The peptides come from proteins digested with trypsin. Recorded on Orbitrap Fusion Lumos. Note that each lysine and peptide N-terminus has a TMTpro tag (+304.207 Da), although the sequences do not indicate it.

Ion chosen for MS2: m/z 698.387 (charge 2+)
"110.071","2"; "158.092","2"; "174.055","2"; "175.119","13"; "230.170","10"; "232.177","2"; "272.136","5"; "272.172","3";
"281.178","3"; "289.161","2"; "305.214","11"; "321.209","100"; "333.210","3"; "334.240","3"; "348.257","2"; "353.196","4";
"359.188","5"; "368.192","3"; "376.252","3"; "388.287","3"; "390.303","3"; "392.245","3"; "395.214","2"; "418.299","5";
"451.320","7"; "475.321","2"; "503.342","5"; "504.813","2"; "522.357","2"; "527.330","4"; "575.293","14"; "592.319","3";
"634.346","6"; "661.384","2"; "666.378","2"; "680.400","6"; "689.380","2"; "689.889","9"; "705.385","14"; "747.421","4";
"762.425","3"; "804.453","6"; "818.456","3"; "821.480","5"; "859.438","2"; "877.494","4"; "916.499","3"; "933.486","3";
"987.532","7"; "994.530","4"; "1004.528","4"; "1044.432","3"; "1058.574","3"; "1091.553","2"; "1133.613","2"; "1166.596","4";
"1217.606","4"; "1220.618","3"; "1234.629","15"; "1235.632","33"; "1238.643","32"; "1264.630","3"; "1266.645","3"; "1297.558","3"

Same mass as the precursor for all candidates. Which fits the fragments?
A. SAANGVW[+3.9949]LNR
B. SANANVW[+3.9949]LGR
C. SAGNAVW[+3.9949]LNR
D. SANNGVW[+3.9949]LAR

The answer is C, SAGNAVW[+3.9949]LNR. Matching the b and y ions to the spectrum gives 9 for A, 4 for B, 11 for C and 4 for D.

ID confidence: 90%
Peaks accounted for: 158.092 = y1-NH3+; 175.119 = y1+; 272.136 = y2-NH3+; 289.161 = y2+; 305.214 = intact tag; 392.245 = b1+; 575.293 = y4-NH3+; 592.319 = y4+; 634.346 = b4+; 689.380 = prec-H2O++; 705.385 = b5+; 762.425 = y6+; 804.453 = b6+; 859.438 = y7-NH3+; 933.486 = y8+; 994.530 = b7+; 1004.528 = y9+